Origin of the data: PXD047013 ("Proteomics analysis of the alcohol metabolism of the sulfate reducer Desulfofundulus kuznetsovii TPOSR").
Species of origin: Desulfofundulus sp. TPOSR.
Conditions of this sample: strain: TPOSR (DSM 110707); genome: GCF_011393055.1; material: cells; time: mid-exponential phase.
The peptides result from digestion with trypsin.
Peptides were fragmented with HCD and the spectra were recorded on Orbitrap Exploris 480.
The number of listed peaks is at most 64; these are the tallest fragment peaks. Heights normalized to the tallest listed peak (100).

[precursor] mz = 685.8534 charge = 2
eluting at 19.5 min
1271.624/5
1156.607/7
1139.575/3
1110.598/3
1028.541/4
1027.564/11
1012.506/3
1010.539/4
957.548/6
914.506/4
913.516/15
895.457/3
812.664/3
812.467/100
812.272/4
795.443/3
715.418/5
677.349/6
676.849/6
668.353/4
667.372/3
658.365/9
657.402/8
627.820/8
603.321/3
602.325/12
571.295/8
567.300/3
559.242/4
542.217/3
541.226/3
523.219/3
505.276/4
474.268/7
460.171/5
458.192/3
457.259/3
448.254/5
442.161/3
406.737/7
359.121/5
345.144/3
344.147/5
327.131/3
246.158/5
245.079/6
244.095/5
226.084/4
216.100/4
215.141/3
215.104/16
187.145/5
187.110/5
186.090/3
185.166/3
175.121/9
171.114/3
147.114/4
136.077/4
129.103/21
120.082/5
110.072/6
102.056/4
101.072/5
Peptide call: VDENTPIQEVAR - high
PTMs: none
Chemical formula: C57H95N17O22
Calculated mass: 1369.6838 Da
Mass error: +6.2 ppm
Bonds covered: 10 of 11
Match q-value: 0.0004
Neutral mass: 1369.692 Da
Ions assigned: imm Q = 101.07, imm E = 102.06, int. VA = 171.11, y1 = 175.12, a2 = 187.11, b2 = 215.10, int. NT = 216.10, int. EN-18 = 226.08, int. EN = 244.10, int. DE = 245.08, y2 = 246.16, int. ENT-18 = 327.13, b3 = 344.15, int. ENT = 345.14, int. DEN = 359.12, y7^2+ = 406.74, y8-18^2+ = 448.25, y8^2+ = 457.26, b4 = 458.19, int. DENT = 460.17, y4 = 474.27, y9-18^2+ = 505.28, b5-18 = 541.23, b5-17 = 542.22, b5 = 559.24, y5 = 602.33, precursor-18^2+ = 676.85, precursor-17^2+ = 677.35, y6 = 715.42, y7-17 = 795.44, y7 = 812.47, y8 = 913.52, y9-17 = 1010.54, y9 = 1027.56, y10-17 = 1139.58, y10 = 1156.61, y11 = 1271.62